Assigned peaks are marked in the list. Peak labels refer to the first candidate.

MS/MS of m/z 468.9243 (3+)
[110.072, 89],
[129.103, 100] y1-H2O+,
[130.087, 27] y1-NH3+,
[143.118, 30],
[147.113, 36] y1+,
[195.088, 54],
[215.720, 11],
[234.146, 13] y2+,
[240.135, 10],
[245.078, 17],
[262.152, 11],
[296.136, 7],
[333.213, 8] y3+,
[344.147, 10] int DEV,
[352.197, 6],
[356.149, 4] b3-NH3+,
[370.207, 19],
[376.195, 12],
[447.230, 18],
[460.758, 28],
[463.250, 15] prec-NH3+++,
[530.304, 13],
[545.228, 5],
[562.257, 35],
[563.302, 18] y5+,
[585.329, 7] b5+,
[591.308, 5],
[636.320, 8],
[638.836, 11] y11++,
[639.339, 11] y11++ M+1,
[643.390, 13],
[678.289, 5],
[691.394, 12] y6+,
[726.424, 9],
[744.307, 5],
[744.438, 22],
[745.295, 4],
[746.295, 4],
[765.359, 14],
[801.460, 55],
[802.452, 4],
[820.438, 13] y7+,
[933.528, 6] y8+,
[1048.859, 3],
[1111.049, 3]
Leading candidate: KDEVIEKTEVSK (prob. 99%)
Modified residues: none; Molecular formula: C60H105N15O23; Calculated monoisotopic mass: 1403.7508 Da; Share of listed intensity explained: 36%; Bonds covered: 8 of 11; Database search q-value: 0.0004; Protein: Rhoptry-associated protein 1 (PF3D7_1410400, Q8ILZ1); Residues: 307-318

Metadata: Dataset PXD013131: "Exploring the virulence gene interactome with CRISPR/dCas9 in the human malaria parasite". Species sampled: Plasmodium falciparum 3D7. The study identifies proteins associated with var virulence gene regulatory elements in Plasmodium falciparum by targeting a tagged, catalytically inactive Cas9 to var promoters or introns, cross-linking, and immunoprecipitating chromatin for label-free proteomics. A non-targeted dCas9 strain served as background control, with replicate immunoprecipitations per strain. Conditions of this sample: strain: 3D7. Proteolysis was carried out with trypsin. Which instrument and fragmentation? Q Exactive HF-X and HCD.